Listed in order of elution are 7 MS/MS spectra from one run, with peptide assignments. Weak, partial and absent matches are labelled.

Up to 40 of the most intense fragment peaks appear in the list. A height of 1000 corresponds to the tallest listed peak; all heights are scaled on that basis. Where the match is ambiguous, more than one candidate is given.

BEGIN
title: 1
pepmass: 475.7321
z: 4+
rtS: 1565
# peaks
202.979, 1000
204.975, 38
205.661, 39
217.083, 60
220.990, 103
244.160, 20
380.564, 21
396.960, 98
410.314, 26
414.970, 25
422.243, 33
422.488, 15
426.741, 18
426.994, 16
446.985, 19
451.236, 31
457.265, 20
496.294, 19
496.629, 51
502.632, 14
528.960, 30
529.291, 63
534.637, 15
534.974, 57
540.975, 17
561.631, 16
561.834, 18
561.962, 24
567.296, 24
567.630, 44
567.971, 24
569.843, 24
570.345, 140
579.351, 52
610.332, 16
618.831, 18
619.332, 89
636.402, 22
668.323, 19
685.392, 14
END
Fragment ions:
mz,ion
205.661,y3++
217.083,b2
410.314,y3
451.236,p-H3PO4++++
619.332,y10-H3PO4++
668.323,y10++
685.392,y11-H3PO4++
Leading candidate: TDSEK[+4.0251]PFR[+6.0201]GS[+79.9663]QS[+79.9663]PK[+4.0251]R[+6.0201] - 40%

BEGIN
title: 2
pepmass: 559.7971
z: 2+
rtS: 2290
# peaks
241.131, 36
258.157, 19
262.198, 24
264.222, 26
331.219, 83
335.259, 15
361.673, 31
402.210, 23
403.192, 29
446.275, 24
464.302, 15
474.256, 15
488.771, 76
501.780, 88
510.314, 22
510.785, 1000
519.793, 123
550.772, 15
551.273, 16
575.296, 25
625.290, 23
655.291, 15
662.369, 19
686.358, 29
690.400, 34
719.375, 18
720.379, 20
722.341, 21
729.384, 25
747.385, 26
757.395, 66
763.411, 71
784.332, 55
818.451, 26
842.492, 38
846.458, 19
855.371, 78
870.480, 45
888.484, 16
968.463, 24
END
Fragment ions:
mz,ion
262.198,b2
264.222,y2
331.219,b3-H3PO4
335.259,y3
464.302,y4
655.291,b5
686.358,b6-H3PO4
690.400,y6
757.395,b7-H3PO4
784.332,b6
855.371,b7
870.480,b8-H3PO4
968.463,b8
Leading candidate: R[+6.0201]VS[+79.9663]PEEAIK[+4.0251] - 99%

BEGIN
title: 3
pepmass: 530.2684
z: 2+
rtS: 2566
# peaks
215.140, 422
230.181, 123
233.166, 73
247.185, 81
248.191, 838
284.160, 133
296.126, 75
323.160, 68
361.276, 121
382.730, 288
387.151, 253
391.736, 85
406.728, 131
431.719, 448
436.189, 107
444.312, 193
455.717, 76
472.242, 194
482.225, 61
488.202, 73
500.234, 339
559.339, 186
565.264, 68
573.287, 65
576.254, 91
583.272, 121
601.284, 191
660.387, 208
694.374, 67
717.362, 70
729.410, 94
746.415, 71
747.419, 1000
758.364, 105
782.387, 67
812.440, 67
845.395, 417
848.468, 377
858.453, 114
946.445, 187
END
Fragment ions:
mz,ion
215.140,b2
230.181,y2-H2O
248.191,y2
284.160,b3-H2O
361.276,y3
444.312,y4-H3PO4
500.234,b5-H2O
559.339,y5-H3PO4
601.284,b6-H3PO4
660.387,y6-H3PO4
747.419,y7-H3PO4
758.364,y6
845.395,y7
848.468,y8-H3PO4
946.445,y8
Leading candidate: LTSTDT[+79.9663]IPK[+4.0251] - 85%; LTST[+79.9663]DTIPK[+4.0251] - 10%
The peaks do not settle the modification site.

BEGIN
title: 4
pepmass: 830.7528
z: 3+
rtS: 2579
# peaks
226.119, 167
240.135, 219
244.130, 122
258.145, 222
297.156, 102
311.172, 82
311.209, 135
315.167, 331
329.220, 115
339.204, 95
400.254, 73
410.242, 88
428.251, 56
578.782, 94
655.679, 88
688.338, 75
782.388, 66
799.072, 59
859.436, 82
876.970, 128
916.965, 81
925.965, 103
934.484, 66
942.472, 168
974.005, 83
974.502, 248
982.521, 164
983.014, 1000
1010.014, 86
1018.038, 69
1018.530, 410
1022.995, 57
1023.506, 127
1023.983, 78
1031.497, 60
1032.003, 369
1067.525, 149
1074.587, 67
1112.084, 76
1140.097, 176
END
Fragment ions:
mz,ion
226.119,int GSV-H2O
240.135,b3-H2O
244.130,int GSV
258.145,b3
315.167,int GSVA
339.204,b4-H2O
400.254,a5
410.242,b5-H2O
428.251,b5
859.436,y6
876.970,y14-H3PO4++
916.965,y14-H2O++
925.965,y14++
934.484,y15-H3PO4++
942.472,y7-H3PO4
983.014,y16-H3PO4++
1018.530,y17-H3PO4++
1022.995,y16-H2O++
1023.506,y16-H2O++ M+1
1032.003,y16++
1067.525,y17++
1074.587,y8-H3PO4
1140.097,y20-H3PO4++
Leading candidate: IGSVAPDTINNHVK[+4.0251]T[+79.9663]C[+57.0215]R[+6.0201]EEQK[+4.0251] - 85%

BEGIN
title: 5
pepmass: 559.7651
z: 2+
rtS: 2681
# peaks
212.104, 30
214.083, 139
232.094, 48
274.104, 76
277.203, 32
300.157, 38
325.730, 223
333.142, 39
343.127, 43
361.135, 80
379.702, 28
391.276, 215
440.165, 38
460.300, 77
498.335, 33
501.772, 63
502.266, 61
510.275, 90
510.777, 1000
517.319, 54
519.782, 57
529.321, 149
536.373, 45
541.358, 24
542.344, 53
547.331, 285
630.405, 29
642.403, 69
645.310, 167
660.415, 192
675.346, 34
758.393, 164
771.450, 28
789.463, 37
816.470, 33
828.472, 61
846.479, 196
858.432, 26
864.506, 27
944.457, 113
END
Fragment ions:
mz,ion
214.083,b3-H2O
232.094,b3
274.104,int SGE
300.157,int GEL
333.142,a4
343.127,b4-H2O
361.135,b4
379.702,y6++
391.276,y3
460.300,y4-H3PO4
510.777,p-H3PO4++
547.331,y5-H3PO4
645.310,y5
660.415,y6-H3PO4
758.393,y6
789.463,y7-H3PO4
846.479,y8-H3PO4
944.457,y8
Leading candidate: SSGELSS[+79.9663]PLR[+6.0201] - 95%

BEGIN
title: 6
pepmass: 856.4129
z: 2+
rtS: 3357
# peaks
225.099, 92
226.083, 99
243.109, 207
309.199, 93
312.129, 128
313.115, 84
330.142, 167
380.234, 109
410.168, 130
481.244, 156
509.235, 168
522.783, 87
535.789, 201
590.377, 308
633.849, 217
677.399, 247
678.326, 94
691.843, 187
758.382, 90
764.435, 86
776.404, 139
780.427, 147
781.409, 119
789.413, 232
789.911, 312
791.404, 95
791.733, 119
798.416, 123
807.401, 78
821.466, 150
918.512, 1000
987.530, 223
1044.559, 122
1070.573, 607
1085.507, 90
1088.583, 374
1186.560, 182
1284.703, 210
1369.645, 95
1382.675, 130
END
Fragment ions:
mz,ion
225.099,b2-H2O
226.083,b2-NH3
243.109,b2
309.199,y2
312.129,b3-H2O
313.115,b3-NH3
330.142,b3
380.234,y3
410.168,b4-NH3
509.235,b5-NH3
590.377,y5
677.399,y6
691.843,y13++
764.435,y7
821.466,y8
918.512,y9
987.530,y10-H3PO4
1085.507,y10
1088.583,y11-H3PO4
1186.560,y11
1284.703,y13-H3PO4
1382.675,y13
Leading candidate: QNSPVTS[+79.9663]PGSSPLAQR[+6.0201] - 99%

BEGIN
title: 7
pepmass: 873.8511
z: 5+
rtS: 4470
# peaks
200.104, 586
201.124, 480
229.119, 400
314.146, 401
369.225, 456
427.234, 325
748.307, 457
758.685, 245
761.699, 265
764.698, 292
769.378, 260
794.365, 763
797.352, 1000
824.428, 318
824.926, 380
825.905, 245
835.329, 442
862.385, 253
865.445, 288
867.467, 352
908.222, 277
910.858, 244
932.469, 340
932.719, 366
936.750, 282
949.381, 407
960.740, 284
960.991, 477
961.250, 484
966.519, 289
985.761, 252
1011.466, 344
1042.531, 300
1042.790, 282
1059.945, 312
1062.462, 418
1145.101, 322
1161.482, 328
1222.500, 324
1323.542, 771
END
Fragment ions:
mz,ion
200.104,b2
314.146,b3
427.234,b4
865.445,y25+++
966.519,y9
1145.101,y22++
Leading candidate: AQNLVLPNR[+6.0201]K[+4.0251]S[+79.9663]PS[+79.9663]PVAPHPSTFVATPASHNLVNQTNGTTK[+4.0251] - 50%

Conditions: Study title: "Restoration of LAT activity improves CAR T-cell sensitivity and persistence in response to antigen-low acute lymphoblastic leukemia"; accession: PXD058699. Taxonomy: Homo sapiens. The sample: strain: Jurkat (CD22BBz CAR clone) co-incubated with NALM6; material: cells; time: 15 min co-incubation; extract: phosphopeptides (TiO2 and Fe-NTA enrichment); fraction: high pH fraction 11. Proteolytic enzyme: trypsin. The fragmentation method was HCD, and the measurements were made on Q Exactive HF-X.